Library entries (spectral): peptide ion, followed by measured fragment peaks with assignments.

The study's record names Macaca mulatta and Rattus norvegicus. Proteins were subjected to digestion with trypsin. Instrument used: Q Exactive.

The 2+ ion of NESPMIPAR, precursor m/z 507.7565
(72.081) 0.263
(84.045) 0.280 "E-18 immonium"
(84.081) 0.606
(86.097) 0.843 "L/I immonium"
(87.055) 0.219 "a1"
(88.039) 0.167
(101.071) 0.146
(102.055) 0.359 "E immonium"
(104.052) 0.063 "M immonium"
(110.071) 0.150
(112.087) 0.064 "R-17 immonium"
(115.050) 0.165
(120.080) 0.135
(129.065) 0.075
(129.102) 0.430
(130.086) 0.084
(136.061) 0.194
(147.112) 0.195
(159.076) 0.147
(171.076) 0.063
(175.118) 0.343 "y1"
(181.096) 0.051
(185.056) 0.061
(185.091) 0.071 "int. SP"
(196.144) 0.074
(197.128) 0.207
(199.071) 0.158
(201.105) 0.071 "int. PM-28"
(201.122) 0.060
(210.123) 0.193
(211.094) 0.254
(214.153) 0.062
(216.097) 0.312 "a2"
(226.081) 0.221 "b2-18"
(227.065) 0.185 "b2-17"
(228.132) 0.056
(229.099) 0.076 "int. PM"
(244.092) 0.792 "b2"
(246.155) 0.081 "y2"
(255.145) 0.086
(272.169) 0.054
(295.113) 0.065
(296.088) 0.053
(296.121) 0.061
(326.181) 0.178 "y3-17"
(331.057) 0.217
(331.124) 0.182 "b3"
(342.694) 0.080 "y6(2+)"
(343.207) 0.433 "y3"
(416.227) 0.071
(456.292) 0.173 "y4"
(529.330) 0.078
(530.331) 0.114
(587.328) 0.222 "y5"
(619.319) 0.268
(628.336) 0.143
(631.292) 0.058
(632.292) 0.159
(640.376) 0.137
(684.383) 1.000 "y6"
(731.364) 0.054
(771.411) 0.507 "y7"
(777.382) 0.073
(910.439) 0.146
Confidence: 0.99

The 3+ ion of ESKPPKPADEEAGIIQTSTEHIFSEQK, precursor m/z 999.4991
(216.133) 0.122 "int. SK"
(226.153) 0.157 "int. KP"
(242.148) 0.201 "int. IQ"
(257.159) 0.162 "y2-18"
(258.143) 0.258 "y2-17"
(275.170) 0.265 "y2"
(309.154) 0.122
(323.206) 0.734 "int. KPP"
(327.165) 0.228 "b3-18"
(345.176) 0.102 "b3"
(424.218) 0.114 "b4-18"
(491.242) 0.401 "y4"
(606.321) 0.156 "int. PPKPAD"
(638.311) 0.659 "y5"
(653.817) 0.150 "y11(2+)"
(659.813) 0.277 "b13-18(2+)"
(667.371) 0.122 "b6"
(668.818) 0.475 "b13(2+)"
(702.358) 0.151
(708.832) 0.129 "y12-18(2+)"
(709.330) 0.184 "y12-17(2+)"
(711.366) 0.212
(716.357) 0.194 "b14-18(2+)"
(717.846) 0.138 "y12(2+)"
(725.362) 0.356 "b14(2+)"
(751.395) 0.311 "y6"
(774.385) 0.312 "y13(2+)"
(781.901) 0.192 "b15(2+)"
(797.376) 0.108
(864.413) 0.114
(884.776) 0.192 "y24(3+)"
(888.452) 0.534 "y7"
(896.447) 0.119 "b17(2+)"
(935.444) 0.191
(950.479) 0.120 "b9"
(992.464) 0.363
(993.483) 0.302 "precursor-18(3+)"
(1017.497) 0.219 "y8"
(1105.547) 0.390
(1118.545) 0.304 "y9"
(1123.538) 0.136 "b21(2+)"
(1160.525) 0.102
(1165.558) 0.142 "y21(2+)"
(1180.591) 0.185
(1205.578) 0.687 "y10"
(1218.630) 0.225
(1253.611) 0.141 "b23(2+)"
(1278.628) 0.173
(1279.609) 0.149 "b12"
(1288.610) 0.195 "y11-18"
(1306.621) 1.000 "y11"
(1318.630) 0.205 "b13-18"
(1326.661) 0.409 "y24(2+)"
(1336.633) 0.467 "b13"
(1399.637) 0.113
(1416.672) 0.193 "y12-18"
(1417.657) 0.526 "y12-17"
(1431.719) 0.181 "b14-18"
(1434.682) 0.686 "y12"
(1449.718) 0.547 "b14"
(1530.755) 0.100 "y13-17"
(1547.766) 0.649 "y13"
(1562.801) 0.271 "b15"
(1717.867) 0.101 "y15"
Confidence: 0.99